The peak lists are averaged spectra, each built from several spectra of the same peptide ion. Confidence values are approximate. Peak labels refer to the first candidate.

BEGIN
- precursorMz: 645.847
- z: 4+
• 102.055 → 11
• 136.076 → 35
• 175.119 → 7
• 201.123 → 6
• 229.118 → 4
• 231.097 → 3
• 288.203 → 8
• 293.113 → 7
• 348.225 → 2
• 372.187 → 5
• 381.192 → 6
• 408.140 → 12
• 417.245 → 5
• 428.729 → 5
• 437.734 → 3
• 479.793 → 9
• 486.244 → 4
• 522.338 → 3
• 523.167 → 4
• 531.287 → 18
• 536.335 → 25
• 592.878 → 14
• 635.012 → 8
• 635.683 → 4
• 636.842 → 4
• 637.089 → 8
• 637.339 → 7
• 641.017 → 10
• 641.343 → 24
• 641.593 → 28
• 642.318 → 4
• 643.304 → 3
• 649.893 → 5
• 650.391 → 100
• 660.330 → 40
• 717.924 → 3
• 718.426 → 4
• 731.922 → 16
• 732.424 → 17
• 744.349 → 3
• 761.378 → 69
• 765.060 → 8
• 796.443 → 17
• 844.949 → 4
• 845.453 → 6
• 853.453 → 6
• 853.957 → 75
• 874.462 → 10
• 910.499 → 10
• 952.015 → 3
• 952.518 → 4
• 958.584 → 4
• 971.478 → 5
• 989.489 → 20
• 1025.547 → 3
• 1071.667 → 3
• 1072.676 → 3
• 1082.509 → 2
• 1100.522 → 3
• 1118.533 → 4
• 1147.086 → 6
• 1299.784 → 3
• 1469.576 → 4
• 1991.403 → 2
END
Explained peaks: 175.119: y1 +R | 288.203: y2 +L | 417.245: y3 +E | 531.287: y4 +N | 660.330: y5 +E | 761.378: y6 +T | 381.192: y6 2+ | 874.462: y7 +L | 437.734: y7 2+ | 989.489: y8 +D | 1118.533: y9 +E | 958.584: b6 | 479.793: b6 2+ | 1071.667: b7 +I | 536.335: b7 2+ | 592.878: b8 2+ +L | 1299.784: b9 +D | 650.391: b9 2+ | 731.922: b10 2+ +Y | 796.443: b11 2+ +E | 853.957: b12 2+ +D | 910.499: b13 2+ +L | 1025.547: b15 2+ +TE | 1147.086: b17 2+ +NE | 642.318: y5-H2O | 643.304: y5-NH3 | 744.349: y6-NH3 | 372.187: y6-H2O 2+ | 428.729: y7-H2O 2+ | 971.478: y8-H2O | 486.244: y8-H2O 2+ | 1100.522: y9-H2O | 844.949: b12-H2O 2+ | 952.015: b14-H2O 2+ | 952.518: b14-NH3 2+ | 641.343: parent-H2O 4+ | 641.593: parent-NH3 4+ | 201.123: LD-CO internal | 229.118: LD internal | 231.097: TE internal | 293.113: YE internal | 408.140: DYE internal | 523.167: DYED internal | 102.055: imm(E) | 136.076: imm(Y) | 732.424: b10 2+ isotope | 845.453: b12-H2O 2+ isotope | 1072.676: b7 isotope
Putative peptide: [iTRAQ4plex]-K[iTRAQ4plex]LIEEGILDYEDLTENELR, probability 99%
Elemental formula: C108[13C]6H186N26[15N]2O39; Monoisotopic mass: 2579.3574 Da; Intensity explained: 89%

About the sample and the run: The biological source of the sample is Plasmodium falciparum. Which fragmentation method? HCD.